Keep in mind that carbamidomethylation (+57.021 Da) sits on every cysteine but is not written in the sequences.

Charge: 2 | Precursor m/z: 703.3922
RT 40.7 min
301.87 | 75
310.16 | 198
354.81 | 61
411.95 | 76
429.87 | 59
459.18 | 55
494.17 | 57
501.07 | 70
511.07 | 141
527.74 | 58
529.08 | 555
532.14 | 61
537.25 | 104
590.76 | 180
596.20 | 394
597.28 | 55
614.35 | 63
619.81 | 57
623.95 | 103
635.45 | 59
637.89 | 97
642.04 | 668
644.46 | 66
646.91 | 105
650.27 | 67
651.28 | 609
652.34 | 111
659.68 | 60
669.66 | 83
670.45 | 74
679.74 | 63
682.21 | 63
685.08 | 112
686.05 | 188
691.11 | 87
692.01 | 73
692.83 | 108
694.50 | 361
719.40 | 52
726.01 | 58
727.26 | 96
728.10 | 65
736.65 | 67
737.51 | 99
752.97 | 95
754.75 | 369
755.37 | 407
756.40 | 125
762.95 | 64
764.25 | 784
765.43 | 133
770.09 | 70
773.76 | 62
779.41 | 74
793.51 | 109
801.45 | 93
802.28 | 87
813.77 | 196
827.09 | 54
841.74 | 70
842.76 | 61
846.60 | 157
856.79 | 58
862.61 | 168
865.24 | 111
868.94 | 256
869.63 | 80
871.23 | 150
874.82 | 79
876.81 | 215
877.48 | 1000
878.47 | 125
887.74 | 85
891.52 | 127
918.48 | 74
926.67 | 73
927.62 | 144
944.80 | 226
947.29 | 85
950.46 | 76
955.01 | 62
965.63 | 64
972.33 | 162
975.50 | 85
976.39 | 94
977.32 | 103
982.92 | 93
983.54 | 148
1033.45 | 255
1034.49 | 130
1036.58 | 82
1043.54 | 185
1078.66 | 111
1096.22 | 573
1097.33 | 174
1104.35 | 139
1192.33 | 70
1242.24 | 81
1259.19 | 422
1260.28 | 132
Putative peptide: DVSAGVILNNLYK
Confidence: 99%
Could also be: none found
Mods: none; Matched intensity: 49%; Bond coverage: 10 of 12; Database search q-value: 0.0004; Species: Trichococcus patagoniensis; Order taken from the database: D1-V2, Y12-K13
Assigned peaks:
b3 301.87
y2 310.16
b5-H2O 411.95
a6 501.07
b6-H2O 511.07
b6 529.08
y4 537.25
y11++ 596.20
b7 642.04
y5 651.28
y5 isotope 652.34
p-H2O++ 694.50
b8 755.37
b8 isotope 756.40
y6 764.25
y6 isotope 765.43
y7 877.48
y7 isotope 878.47
y8 976.39
b10 983.54
y9 1033.45
y9 isotope 1034.49
b11 1096.22
b11 isotope 1097.33
y10 1104.35

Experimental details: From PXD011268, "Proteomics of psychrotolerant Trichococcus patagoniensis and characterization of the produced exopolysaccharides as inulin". Taxon: Trichococcus patagoniensis. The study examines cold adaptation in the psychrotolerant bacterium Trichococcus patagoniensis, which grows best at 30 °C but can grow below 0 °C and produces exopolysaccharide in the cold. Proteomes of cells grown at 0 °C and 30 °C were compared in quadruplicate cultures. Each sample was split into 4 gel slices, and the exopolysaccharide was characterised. The sample: strain: DSM 18806T; material: cells; treatment: growth at 30 °C; extract: French press lysate, in-gel tryptic digest; fraction: gel slice a. Peptides were produced with trypsin as the protease. Run on LTQ Orbitrap, fragmented with CID. Fragment masses are of low resolution, good to about 0.5 m/z.